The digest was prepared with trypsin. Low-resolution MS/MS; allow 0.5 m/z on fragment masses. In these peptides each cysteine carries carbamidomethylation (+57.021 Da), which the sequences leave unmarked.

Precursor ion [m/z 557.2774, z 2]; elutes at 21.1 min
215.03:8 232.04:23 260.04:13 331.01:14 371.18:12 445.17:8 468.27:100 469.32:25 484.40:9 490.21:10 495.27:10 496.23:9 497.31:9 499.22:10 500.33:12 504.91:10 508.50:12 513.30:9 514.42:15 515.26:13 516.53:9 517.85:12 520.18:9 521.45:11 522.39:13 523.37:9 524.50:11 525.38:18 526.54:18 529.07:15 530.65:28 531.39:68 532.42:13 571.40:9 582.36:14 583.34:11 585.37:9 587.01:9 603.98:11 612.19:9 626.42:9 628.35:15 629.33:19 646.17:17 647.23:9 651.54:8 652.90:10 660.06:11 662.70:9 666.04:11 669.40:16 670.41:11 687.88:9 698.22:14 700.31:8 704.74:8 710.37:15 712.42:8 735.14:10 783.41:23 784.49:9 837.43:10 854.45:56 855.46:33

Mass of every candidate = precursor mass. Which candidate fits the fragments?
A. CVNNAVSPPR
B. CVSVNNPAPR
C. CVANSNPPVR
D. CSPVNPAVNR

(C)

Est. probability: 99%
Peak assignments: 371.18: y(3) | 468.27: y(4) | 582.36: y(5) | 669.40: y(6) | 783.41: y(7) | 854.45: y(8) | 260.04: b(2) | 445.17: b(4) | 646.17: b(6) | 837.43: y(8)-NH3 | 232.04: a(2) | 469.32: y(4) M+1 | 647.23: b(6) M+1 | 784.49: y(7) M+1 | 855.46: y(8) M+1